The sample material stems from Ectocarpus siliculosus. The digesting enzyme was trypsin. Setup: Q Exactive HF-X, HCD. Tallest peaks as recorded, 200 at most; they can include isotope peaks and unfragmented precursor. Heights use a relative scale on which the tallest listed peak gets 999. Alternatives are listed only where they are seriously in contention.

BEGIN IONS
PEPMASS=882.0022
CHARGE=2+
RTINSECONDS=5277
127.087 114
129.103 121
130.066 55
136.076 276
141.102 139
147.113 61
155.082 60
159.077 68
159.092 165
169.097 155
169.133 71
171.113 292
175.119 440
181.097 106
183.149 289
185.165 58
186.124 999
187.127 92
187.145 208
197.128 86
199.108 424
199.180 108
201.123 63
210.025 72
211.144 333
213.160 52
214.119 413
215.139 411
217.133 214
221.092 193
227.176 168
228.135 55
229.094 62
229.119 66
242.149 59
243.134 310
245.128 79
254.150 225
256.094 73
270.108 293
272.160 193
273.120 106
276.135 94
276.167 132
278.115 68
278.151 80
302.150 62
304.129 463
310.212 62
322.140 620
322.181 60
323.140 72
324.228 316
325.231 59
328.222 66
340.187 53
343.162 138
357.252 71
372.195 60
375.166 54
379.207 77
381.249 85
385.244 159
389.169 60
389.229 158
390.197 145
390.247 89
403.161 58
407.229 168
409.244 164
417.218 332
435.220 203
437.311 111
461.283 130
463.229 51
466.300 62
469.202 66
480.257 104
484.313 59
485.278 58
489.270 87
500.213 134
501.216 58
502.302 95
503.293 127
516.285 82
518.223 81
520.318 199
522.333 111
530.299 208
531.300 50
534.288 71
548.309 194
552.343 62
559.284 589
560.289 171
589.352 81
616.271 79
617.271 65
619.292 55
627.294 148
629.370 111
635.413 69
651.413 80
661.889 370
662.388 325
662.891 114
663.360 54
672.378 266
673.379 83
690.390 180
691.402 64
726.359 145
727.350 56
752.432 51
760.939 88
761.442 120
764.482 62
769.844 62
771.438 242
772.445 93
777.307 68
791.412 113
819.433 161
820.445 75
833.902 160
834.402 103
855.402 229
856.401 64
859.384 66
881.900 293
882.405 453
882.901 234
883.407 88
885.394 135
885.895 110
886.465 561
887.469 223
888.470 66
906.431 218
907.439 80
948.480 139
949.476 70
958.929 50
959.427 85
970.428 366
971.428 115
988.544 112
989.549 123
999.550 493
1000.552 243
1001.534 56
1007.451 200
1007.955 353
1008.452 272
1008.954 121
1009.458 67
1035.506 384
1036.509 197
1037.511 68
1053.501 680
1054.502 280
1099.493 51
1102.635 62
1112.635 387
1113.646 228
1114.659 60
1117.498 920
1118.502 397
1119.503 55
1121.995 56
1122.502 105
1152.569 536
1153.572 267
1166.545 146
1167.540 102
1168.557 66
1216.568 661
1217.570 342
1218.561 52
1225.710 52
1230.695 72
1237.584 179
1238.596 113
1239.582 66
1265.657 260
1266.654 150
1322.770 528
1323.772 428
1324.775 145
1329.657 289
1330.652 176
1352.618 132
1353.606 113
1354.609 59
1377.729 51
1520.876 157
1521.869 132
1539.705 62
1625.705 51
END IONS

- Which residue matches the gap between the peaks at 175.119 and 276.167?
  The spacing of 101.048 matches threonine (T), whose residue mass is 101.048.

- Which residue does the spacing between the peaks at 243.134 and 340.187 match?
  A residue mass of 97.053, that of proline (P), matches the observed gap of 97.053.

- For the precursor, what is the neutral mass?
  Multiplying (m/z − 1.00728) by 2 gives a neutral mass of 1761.990 Da.

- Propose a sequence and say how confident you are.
  #1 IEPTPILIDVLPGETR (almost certain)

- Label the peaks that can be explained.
  y1 = 175.12, y2 = 276.17, y5 = 559.28, y7 = 771.44, y8 = 886.47, y9 = 999.55, y10 = 1112.64, y11 = 1225.71, y12 = 1322.77, y12 2+ = 661.89, y14 = 1520.88, y14 2+ = 760.94, b2 = 243.13, b3 = 340.19, y8-NH3 2+ = 435.22, y10-NH3 2+ = 548.31, y14-NH3 2+ = 752.43, b3-H2O = 322.18, a2 = 215.14, internal VLP = 310.21, internal PIL = 324.23, internal PTPI = 409.24, internal PILI = 437.31, internal PTPIL = 522.33, internal PILID = 552.34, internal PTPILI = 635.41, internal PILIDV = 651.41, internal PIL M+1 = 325.23, y5 M+1 = 560.29, y12 2+ M+1 = 662.39, y12 2+ M+2 = 662.89, y14 2+ M+1 = 761.44, y7 M+1 = 772.45, y8 M+1 = 887.47, y8 M+2 = 888.47, y9 M+1 = 1000.55, y10 M+1 = 1113.65, y10 M+2 = 1114.66, y12 M+1 = 1323.77, y12 M+2 = 1324.78, y14 M+1 = 1521.87

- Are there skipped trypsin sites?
  Missed cleavages: none.

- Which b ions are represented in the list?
  b2 and b3.

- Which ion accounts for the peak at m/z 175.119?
  m/z 175.119 is due to y1, that is, the last residue (R), charge 1+.

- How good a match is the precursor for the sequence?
  The calculated m/z equals 882.0011; accordingly, the error equals +1.2 ppm.